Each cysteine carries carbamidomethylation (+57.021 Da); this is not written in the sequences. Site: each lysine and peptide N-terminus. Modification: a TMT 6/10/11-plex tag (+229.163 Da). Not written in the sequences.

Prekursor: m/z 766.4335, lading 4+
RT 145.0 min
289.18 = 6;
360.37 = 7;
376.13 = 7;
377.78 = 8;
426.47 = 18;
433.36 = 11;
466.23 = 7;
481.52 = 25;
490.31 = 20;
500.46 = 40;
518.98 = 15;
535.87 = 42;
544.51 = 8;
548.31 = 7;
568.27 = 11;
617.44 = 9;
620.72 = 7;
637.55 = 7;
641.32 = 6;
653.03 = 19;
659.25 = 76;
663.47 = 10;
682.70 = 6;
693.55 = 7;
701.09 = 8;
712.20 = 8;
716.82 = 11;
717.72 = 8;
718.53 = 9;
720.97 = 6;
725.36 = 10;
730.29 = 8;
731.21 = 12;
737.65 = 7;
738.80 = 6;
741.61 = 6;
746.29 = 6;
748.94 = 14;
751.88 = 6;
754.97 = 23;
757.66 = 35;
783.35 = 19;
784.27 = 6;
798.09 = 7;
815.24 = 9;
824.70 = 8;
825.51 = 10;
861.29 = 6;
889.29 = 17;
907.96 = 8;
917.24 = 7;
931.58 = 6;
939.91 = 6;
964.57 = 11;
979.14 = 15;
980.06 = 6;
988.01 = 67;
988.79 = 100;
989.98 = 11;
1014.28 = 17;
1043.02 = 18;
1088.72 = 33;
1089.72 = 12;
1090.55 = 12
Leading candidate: LPTLEFSAPTGADVWLVGQPHQIK 0.99
Modified residues: only the fixed ones | Mass error: +1.4 ppm | Intensity explained: 39% | Backbone bonds with an ion: 11 of 23 | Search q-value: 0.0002
Fragment annotation: 659.25 = y16^3, 988.01 = y16^2, 1088.72 = b8, 490.31 = y6^2, 783.35 = b5, 1043.02 = b18^2, 426.47 = y5^2, 889.29 = y14^2, 1014.28 = b17^2, 979.14 = y16-18^2, 518.98 = y7^2, 1089.72 = b8 iso1, 964.57 = b16^2, 815.24 = b14^2, 617.44 = y3, 377.78 = y4^2, 376.13 = y1, 784.27 = b5 iso1

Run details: The sample originates from Paratrimastix pyriformis. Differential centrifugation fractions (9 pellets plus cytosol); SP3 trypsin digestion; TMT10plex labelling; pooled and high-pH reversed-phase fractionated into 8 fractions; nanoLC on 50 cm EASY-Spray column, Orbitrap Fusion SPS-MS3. Recorded for this sample: material: cells; tmt channels: differential centrifugation subcellular fractions (LOPIT). The protease here was trypsin. The instrument in this experiment was Orbitrap Fusion; ions were fragmented by CID. Fragments were measured at unit resolution, so match them within 0.5 m/z.